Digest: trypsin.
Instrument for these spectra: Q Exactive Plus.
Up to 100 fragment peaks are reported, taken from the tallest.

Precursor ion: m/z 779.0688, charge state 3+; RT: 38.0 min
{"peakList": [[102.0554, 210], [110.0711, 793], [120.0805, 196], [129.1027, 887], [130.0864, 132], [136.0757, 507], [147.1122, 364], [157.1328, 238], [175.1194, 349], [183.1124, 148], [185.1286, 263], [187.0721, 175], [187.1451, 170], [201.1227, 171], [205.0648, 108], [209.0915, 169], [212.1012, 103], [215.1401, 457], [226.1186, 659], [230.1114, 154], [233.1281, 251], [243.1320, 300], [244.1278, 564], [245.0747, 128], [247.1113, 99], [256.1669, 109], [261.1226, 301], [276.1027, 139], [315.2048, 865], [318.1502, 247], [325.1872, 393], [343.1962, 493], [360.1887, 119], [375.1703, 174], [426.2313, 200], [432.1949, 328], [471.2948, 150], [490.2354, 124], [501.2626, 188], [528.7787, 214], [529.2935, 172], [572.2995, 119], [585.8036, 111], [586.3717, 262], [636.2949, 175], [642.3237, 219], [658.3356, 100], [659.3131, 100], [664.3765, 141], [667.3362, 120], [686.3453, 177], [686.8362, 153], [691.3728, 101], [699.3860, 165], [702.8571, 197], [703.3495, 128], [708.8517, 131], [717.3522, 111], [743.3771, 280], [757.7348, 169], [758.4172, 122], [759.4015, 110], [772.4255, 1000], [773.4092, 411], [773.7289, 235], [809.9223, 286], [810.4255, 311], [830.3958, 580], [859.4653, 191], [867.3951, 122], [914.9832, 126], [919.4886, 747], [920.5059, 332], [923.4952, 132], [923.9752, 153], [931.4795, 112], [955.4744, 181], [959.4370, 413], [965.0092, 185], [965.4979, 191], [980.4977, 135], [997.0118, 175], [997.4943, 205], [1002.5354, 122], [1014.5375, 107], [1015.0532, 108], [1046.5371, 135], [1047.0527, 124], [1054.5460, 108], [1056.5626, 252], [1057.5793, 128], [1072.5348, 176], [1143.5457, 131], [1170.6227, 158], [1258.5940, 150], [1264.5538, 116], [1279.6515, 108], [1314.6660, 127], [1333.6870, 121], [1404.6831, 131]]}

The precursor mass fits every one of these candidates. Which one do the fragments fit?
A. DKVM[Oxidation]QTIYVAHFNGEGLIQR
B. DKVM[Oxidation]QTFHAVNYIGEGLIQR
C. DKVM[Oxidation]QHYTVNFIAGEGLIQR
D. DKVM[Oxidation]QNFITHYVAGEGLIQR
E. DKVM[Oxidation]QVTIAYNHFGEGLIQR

Selected: E, DKVM[Oxidation]QVTIAYNHFGEGLIQR.

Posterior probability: 99%
Peak labels: 175.1194 y1, 586.3717 y5, 772.4255 y7, 919.4886 y8, 1056.5626 y9, 528.7787 y9^2, 1170.6227 y10, 585.8036 y10^2, 1333.6870 y11, 667.3362 y11^2, 1404.6831 y12, 702.8571 y12^2, 759.4015 y13^2, 809.9223 y14^2, 859.4653 y15^2, 923.4952 y16^2, 997.0118 y17^2, 1046.5371 y18^2, 244.1278 b2, 343.1962 b3, 490.2354 b4, 717.3522 b6, 931.4795 b8, 1002.5354 b9, 1279.6515 b11, 708.8517 b12^2, 658.3356 y11-H2O^2, 914.9832 y16-NH3^2, 965.0092 y17-CH4SO^2, 1014.5375 y18-CH4SO^2, 226.1186 b2-H2O, 325.1872 b3-H2O, 1072.5348 b19-NH3^2, 315.2048 a3, 757.7348 precursor-CH4SO^3, 157.1328 IA-CO internal, 183.1124 VT-H2O internal, 185.1286 IA internal, 187.0721 GE internal, 187.1451 TI-CO internal, 201.1227 VT internal, 215.1401 TI internal, 247.1113 VM[Oxidation] internal, 276.1027 M[Oxidation]Q internal, 375.1703 VM[Oxidation]Q internal, 102.0554 immonium E, 110.0711 immonium H, 120.0805 immonium F, 136.0757 immonium Y, 810.4255 y14^2+i
Probably co-isolated: M[Oxidation]GINPIMM[Oxidation]SAGELESGNAGEPAK/3 at m/z 779.36, with 147.1122 y1, 205.0648 b2, 318.1502 b3, 432.1949 b4, 686.3453 y7, 1258.5940 y13